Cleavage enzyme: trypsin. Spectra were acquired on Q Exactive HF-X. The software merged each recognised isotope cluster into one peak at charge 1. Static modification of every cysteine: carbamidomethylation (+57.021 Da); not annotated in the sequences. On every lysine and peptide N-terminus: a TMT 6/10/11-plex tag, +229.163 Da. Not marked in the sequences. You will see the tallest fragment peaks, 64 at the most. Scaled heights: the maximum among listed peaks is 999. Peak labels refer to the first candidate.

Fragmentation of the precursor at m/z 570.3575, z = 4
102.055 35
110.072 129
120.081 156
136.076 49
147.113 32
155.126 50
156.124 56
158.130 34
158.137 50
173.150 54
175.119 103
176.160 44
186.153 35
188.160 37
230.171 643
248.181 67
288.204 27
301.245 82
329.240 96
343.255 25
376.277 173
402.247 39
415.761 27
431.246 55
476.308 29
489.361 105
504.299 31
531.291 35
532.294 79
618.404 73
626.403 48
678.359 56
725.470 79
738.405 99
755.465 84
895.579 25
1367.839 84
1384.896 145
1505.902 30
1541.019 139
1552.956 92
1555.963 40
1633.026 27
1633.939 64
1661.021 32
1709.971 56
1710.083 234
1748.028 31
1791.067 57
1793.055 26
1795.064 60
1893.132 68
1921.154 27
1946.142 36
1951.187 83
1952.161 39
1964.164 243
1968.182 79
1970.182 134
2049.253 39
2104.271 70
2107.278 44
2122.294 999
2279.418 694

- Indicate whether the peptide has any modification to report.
  No modification to report.

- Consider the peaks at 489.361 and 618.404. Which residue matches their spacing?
  Delta = 129.043; match: glutamate (E) (residue mass 129.043).

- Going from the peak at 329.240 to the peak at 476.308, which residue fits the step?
  A difference of 147.068 is observed; it matches phenylalanine (F), residue mass 147.068.

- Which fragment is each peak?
  imm(E) (102.055), imm(H) (110.072), imm(F) (120.081), intact tag (230.171), a1 (301.245), b1 (329.240), y1 (376.277), b2 (476.308), y2 (489.361), y3 (618.404), b4 (738.405), y4 (755.465), y7 (1541.019), a8 (1633.026), b8 (1661.021)

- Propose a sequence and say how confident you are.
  {"VFFDKAKHEIK": "secure, 99%"}

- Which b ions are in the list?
  b1, b2, b4 and b8.

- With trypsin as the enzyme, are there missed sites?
  2, on the C-terminal side of K5 and K7.